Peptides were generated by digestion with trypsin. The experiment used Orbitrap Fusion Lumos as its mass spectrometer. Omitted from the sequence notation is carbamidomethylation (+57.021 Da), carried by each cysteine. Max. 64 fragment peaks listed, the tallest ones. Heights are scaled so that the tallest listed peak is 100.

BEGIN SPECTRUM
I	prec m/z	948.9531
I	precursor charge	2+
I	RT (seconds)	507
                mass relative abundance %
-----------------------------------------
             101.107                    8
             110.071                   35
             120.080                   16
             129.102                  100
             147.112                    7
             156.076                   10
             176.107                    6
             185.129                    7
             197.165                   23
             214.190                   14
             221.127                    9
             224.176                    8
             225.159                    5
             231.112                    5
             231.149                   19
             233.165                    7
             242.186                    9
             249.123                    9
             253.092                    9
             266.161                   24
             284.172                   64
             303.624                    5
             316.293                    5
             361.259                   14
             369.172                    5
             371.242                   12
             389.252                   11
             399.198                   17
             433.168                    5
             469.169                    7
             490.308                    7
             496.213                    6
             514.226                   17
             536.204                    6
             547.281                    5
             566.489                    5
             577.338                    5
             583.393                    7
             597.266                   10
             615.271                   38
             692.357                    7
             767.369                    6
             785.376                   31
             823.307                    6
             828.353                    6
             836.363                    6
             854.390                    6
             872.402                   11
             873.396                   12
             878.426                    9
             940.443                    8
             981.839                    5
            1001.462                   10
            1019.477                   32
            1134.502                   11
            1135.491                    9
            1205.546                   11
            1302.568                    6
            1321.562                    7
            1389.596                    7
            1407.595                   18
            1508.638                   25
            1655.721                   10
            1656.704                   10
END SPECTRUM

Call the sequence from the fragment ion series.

Precursor neutral mass is 1895.892 Da (m/z 948.9531, charge state 2+).

In the y series, reading runs from the C-terminus and begins at water plus a proton (19.018):
y1 147.112: +128.094 = K
y2 284.172: +137.060 = H
y3 399.198: +115.026 = D
y4 514.226: +115.028 = D
y5 615.271: +101.045 = T
y7 785.376: +170.105 = a gap, perhaps A + V, or G + L/I
y8 872.402: +87.026 = S
y9 1019.477: +147.075 = F
y10 1134.502: +115.025 = D
y11 1205.546: +71.044 = A
y13 1407.595: +202.049 = a gap, perhaps D + S
y14 1508.638: +101.043 = T
y15 1655.721: +147.083 = F
From the final y ion to the whole peptide (MH+): 241.18 = a gap, perhaps K + L/I

Starting from a proton (1.007), the b series reads from the N-terminus:
b2 242.186: +241.179 = a gap, perhaps K + L/I
b3 389.252: +147.066 = F
b4 490.308: +101.056 = T
b5 577.338: +87.030 = S
b6 692.357: +115.019 = D
b(n) 878.426: +186.069 = a gap, perhaps W, or A + D, or E + G

Reading, N- to C-terminus: [241.179]FTSDADFS[170.105]TDDHK (unresolved stretches are given as masses).

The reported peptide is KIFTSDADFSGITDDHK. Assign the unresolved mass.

KI accounts for the 241.179 gap (calc. 241.179).
GI accounts for the 170.105 gap (calc. 170.106).
Whole peptide: calculated 1895.890 Da, measured 1895.892.

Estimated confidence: 99%
Ion assignments:
101.107	a1
110.071	imm. H
120.080	imm. F
129.102	y1-H2O
147.112	y1
214.190	a2
221.127	int(FT-CO)
224.176	b2-H2O
225.159	b2-NH3
231.112	int(FT-H2O)
242.186	b2
249.123	int(FT)
253.092	int(DH)
266.161	y2-H2O
284.172	y2
361.259	a3
371.242	b3-H2O
389.252	b3
399.198	y3
469.169	int(TDDH)
490.308	b4
496.213	y4-H2O
514.226	y4
577.338	b5
597.266	y5-H2O
615.271	y5
692.357	b6
767.369	y7-H2O
785.376	y7
828.353	y15²⁺
854.390	y8-H2O
872.402	y8
878.426	b8
940.443	p-NH3²⁺
1001.462	y9-H2O
1019.477	y9
1134.502	y10
1205.546	y11
1302.568	y12-H2O
1389.596	y13-H2O
1407.595	y13
1508.638	y14
1655.721	y15